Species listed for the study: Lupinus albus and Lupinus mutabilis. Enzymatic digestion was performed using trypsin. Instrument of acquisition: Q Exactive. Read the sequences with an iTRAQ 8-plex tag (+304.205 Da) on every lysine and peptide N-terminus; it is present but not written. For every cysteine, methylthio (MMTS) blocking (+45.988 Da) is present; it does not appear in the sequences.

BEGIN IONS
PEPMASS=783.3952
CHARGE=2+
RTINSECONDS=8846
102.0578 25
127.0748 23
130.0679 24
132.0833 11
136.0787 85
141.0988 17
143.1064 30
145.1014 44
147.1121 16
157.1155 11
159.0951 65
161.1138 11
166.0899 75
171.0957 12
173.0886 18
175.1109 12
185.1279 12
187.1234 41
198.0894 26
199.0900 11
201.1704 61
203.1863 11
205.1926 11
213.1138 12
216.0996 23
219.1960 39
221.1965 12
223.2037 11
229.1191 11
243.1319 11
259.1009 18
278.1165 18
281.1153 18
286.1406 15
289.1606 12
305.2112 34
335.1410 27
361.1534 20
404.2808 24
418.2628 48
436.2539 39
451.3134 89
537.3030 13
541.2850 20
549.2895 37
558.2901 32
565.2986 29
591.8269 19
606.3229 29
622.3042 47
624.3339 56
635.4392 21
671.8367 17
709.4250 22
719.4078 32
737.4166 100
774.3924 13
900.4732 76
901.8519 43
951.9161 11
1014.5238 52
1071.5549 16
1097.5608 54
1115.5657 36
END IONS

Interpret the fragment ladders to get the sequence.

Precursor m/z 783.3952, charge 2+, neutral mass 1564.776 Da.

Stepping through the b ions from the N-terminus, beginning from a proton (1.007):
b1 436.2539: +435.2466 = M with the terminal +304.21
b2 537.3030: +101.0491 = T
b3 624.3339: +87.0309 = S
b4 737.4166: +113.0827 = L/I
b5 900.4732: +163.0566 = Y
b6 1014.5238: +114.0506 = N
b7 1115.5657: +101.0419 = T
Mass difference, last b ion to MH+ minus H2O: 432.21 = residues left unassigned

That gives MTSLYNT{432.21}; these steps do not settle the rest. Any L could be I.

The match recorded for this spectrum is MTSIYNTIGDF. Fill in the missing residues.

IGDF weighs 432.201, for the gap of 432.21.
Whole peptide: calculated 1564.775 Da, measured 1564.776.

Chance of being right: 99%
Explained peaks: 136.0787: immonium Y | 281.1153: y2 | 286.1406: internal IGD | 305.2112: cleaved tag | 436.2539: b1 | 537.3030: b2 | 606.3229: b3-H2O | 624.3339: b3 | 709.4250: a4 | 719.4078: b4-H2O | 737.4166: b4 | 774.3924: precursor-H2O^2 | 900.4732: b5 | 1014.5238: b6 | 1097.5608: b7-H2O | 1115.5657: b7